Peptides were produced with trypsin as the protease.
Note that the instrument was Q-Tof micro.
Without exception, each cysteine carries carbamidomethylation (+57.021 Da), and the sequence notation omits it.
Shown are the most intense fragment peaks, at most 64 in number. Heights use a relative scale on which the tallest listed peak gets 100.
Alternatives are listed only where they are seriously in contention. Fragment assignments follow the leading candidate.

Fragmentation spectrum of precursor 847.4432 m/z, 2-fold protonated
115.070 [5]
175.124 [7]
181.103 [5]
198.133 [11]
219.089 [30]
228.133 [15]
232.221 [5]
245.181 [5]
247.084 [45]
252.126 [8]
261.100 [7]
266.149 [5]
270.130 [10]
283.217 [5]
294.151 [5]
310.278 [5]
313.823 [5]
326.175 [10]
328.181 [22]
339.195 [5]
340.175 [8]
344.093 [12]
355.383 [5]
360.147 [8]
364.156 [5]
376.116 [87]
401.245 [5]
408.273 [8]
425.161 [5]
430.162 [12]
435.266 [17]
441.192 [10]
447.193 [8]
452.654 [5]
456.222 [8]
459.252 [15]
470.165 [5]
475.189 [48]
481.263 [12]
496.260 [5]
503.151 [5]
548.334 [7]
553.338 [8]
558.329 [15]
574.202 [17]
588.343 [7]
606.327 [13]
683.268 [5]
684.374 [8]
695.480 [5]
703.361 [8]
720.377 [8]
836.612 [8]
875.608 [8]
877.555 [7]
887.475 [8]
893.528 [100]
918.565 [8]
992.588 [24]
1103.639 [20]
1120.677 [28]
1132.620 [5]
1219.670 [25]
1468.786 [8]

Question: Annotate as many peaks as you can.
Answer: 175.124 is y1 +R | 435.266 is y3 +FI | 548.334 is y4 +L | 893.528 is y7 +PTF | 992.588 is y8 +V | 1120.677 is y9 +Q | 247.084 is b2 +DM | 376.116 is b3 +E | 475.189 is b4 +V | 1103.639 is y9-NH3 | 447.193 is a4 | 228.133 is int VQ | 606.327 is int PTFLF

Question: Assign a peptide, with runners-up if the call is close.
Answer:
- DMEVVQVPTFLFIR: 0.99